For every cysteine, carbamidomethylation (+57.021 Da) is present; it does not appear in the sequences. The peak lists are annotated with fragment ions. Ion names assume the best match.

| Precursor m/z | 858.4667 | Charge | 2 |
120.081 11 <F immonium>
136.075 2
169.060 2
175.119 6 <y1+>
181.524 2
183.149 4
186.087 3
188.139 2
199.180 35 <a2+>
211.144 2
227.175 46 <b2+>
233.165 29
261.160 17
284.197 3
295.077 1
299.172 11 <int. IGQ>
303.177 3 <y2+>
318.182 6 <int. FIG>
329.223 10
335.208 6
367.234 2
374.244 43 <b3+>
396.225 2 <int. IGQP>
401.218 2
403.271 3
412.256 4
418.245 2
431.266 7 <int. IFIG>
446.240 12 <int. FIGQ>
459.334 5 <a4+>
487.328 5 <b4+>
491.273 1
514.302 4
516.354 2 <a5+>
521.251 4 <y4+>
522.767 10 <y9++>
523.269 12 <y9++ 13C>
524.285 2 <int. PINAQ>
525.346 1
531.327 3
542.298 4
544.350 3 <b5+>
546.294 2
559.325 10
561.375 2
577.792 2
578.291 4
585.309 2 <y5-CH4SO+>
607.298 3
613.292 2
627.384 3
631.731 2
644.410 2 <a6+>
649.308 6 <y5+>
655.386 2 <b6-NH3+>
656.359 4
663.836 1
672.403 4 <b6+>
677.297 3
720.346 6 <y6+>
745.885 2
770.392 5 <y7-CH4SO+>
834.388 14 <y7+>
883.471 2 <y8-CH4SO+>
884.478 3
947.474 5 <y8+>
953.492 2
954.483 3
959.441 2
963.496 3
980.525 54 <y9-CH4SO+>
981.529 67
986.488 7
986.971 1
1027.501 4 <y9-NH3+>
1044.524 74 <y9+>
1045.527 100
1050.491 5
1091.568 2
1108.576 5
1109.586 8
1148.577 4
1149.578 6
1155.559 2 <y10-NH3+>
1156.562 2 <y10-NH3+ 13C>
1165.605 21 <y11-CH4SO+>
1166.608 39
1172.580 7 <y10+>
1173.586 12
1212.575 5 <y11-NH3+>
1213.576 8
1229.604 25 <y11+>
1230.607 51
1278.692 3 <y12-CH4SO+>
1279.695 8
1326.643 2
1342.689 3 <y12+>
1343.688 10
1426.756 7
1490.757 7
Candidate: IIFIGQPINAQM[+15.9949]AQR
Est. probability: 0.99
Chemical formula: C76H126N22O21S | Calculated mass: 1714.9189 Da | Precursor error: -0.0 ppm | Bond coverage: 12 of 14 | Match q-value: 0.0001 | Precursor neutral mass: 1714.919 Da

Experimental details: Material from Lathyrus oleraceus was analysed. Sample details: material: chloroplast membrane fraction; extract: sucrose gradient membrane fraction, in-gel tryptic digest. Digested with trypsin. Note that the instrument was Orbitrap Eclipse.